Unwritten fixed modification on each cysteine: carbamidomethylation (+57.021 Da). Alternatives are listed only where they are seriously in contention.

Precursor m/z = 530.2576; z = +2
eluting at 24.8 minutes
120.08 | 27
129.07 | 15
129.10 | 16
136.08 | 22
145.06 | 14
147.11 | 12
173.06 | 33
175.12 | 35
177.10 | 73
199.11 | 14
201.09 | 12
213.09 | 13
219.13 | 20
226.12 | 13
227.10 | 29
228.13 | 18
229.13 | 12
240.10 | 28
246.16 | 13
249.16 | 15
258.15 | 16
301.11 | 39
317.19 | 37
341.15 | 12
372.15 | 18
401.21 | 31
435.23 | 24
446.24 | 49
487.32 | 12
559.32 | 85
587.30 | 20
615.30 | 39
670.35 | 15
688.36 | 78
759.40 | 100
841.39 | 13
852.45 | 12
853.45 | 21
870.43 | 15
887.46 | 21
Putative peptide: [Carbamyl]-EQAELEAAR
ID confidence: 99%
Modifications: carbamylation on the N-terminus; Molecular formula: C42H70N14O18; Calculated monoisotopic mass: 1058.4993 Da; Error: +1.3 ppm; Cleavages seen: 8 of 8; Source protein: Plectin (PLEC, Q15149); Position in protein: 2100-2108; Organism: Homo sapiens; Neutral mass: 1058.501 Da; Residues whose order the peaks leave open: none
Fragment annotation: {"145.06": "a1", "173.06": "b1", "175.12": "y1", "201.09": "internal AE", "229.13": "y2-NH3", "246.16": "y2", "301.11": "b2", "317.19": "y3", "372.15": "b3", "435.23": "y8-H2O++", "446.24": "y4", "559.32": "y5", "670.35": "y6-H2O", "688.36": "y6", "759.40": "y7", "870.43": "y8-NH3", "887.46": "y8"}

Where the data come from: The sample derives from Homo sapiens. Sample details: clinical group: histologically normal; time: adult; material: monocytes; extract: basic reversed-phase peptide fractionation; method: basic reversed-phase fractionation, LTQ Orbitrap Elite; fraction: 02. Protease: trypsin. Fragment ions were generated by HCD.